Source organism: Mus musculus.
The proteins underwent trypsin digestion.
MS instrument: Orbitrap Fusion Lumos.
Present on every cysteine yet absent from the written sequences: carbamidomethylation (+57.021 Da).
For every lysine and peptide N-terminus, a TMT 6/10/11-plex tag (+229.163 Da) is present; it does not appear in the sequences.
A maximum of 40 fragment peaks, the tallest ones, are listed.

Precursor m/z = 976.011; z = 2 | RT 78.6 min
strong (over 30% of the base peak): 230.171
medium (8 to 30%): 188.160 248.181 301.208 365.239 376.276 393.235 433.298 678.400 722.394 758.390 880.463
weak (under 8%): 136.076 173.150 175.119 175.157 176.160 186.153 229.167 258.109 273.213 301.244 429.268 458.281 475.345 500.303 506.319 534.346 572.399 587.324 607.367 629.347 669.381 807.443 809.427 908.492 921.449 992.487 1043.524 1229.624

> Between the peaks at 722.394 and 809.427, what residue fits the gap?
The gap equals 87.033 and corresponds to serine (S), which has a residue mass of 87.032.

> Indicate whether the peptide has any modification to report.
Nope.

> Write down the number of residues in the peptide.
Its length is 14 residues.

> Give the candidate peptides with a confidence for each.
YLTDSAYTEGSTGK
Confidence: 99%

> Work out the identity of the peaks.
136.076: immonium Y, 230.171: whole tag, 365.239: a1, 376.276: y1, 393.235: b1, 433.298: y2, 506.319: b2, 534.346: y3, 607.367: b3, 678.400: y5, 722.394: b4, 807.443: y6, 809.427: b5, 880.463: b6, 908.492: y7, 1043.524: b7, 1229.624: y10

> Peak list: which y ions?
y1, y2, y3, y5, y6, y7 and y10.

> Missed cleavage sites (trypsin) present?
None were missed.